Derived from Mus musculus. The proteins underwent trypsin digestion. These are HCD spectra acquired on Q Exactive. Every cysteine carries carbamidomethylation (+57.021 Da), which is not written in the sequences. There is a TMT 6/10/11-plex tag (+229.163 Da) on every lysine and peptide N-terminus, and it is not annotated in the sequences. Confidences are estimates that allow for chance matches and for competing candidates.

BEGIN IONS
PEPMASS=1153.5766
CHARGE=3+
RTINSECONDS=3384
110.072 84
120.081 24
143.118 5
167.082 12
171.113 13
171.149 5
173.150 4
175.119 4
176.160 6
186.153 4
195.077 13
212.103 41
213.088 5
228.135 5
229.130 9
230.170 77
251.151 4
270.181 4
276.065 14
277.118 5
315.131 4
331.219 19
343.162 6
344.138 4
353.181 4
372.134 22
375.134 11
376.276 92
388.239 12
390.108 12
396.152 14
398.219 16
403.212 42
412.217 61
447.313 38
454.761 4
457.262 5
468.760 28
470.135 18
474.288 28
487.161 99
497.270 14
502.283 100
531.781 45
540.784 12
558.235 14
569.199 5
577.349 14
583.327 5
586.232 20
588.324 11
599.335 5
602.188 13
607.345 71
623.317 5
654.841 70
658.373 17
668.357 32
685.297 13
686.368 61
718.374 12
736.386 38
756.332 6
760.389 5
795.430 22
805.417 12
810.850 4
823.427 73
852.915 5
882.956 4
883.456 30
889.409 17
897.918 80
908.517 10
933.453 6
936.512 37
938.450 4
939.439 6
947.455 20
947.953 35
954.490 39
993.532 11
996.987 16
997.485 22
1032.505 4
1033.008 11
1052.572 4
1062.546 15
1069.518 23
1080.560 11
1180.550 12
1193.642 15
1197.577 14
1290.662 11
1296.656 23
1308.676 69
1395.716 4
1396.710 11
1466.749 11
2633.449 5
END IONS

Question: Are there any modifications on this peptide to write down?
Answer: No modifications to list.

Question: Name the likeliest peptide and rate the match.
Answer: TGNPSHIGSIDPNCDVVAVVQDAFECAK 99%

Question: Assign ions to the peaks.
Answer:
| m/z | ion |
|---|---|
| 376.276 | y1 |
| 447.313 | y2 |
| 607.345 | y3 |
| 736.386 | y4 |
| 883.456 | y5 |
| 954.490 | y6 |
| 1069.518 | y7 |
| 1197.577 | y8 |
| 1296.656 | y9 |
| 1395.716 | y10 |
| 1466.749 | y11 |
| 331.219 | b1 |
| 388.239 | b2 |
| 502.283 | b3 |
| 599.335 | b4 |
| 686.368 | b5 |
| 823.427 | b6 |
| 412.217 | b6++ |
| 936.512 | b7 |
| 468.760 | b7++ |
| 993.532 | b8 |
| 497.270 | b8++ |
| 1080.560 | b9 |
| 540.784 | b9++ |
| 1193.642 | b10 |
| 1308.676 | b11 |
| 654.841 | b11++ |
| 760.389 | b13++ |
| 897.918 | b15++ |
| 947.455 | b16++ |
| 996.987 | b17++ |
| 1032.505 | b18++ |
| 718.374 | y4-H2O |
| 1180.550 | y8-NH3 |
| 668.357 | b5-H2O |
| 805.417 | b6-H2O |
| 403.212 | b6-H2O++ |
| 1062.546 | b9-H2O |
| 531.781 | b9-H2O++ |
| 588.324 | b10-H2O++ |
| 1290.662 | b11-H2O |
| 889.409 | b15-NH3++ |
| 938.450 | b16-H2O++ |
| 474.288 | a3 |
| 658.373 | a5 |
| 795.430 | a6 |
| 908.517 | a7 |
| 1052.572 | a9 |
| 143.118 | internal IG-CO |
| 171.113 | internal IG |
| 212.103 | internal NP |
| 213.088 | internal DP |
| 228.135 | internal VQ |
| 251.151 | internal HI |
| 270.181 | internal VVA |
| 276.065 | internal CD |
| 277.118 | internal FE |
| 315.131 | internal QDA |
| 343.162 | internal VQD |
| 372.134 | internal PNC |
| 375.134 | internal CDV |
| 390.108 | internal NCD |
| 487.161 | internal DPNC |
| 586.232 | internal PNCDV |
| 685.297 | internal PNCDVV |
| 110.072 | H immonium |
| 120.081 | F immonium |
| 230.170 | cleaved tag |
| 947.953 | b16++ isotope |
| 997.485 | b17++ isotope |

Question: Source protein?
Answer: [Pyruvate dehydrogenase (acetyl-transferring)] kinase isozyme 4, mitochondrial (Pdk4, O70571), residues 185 to 212.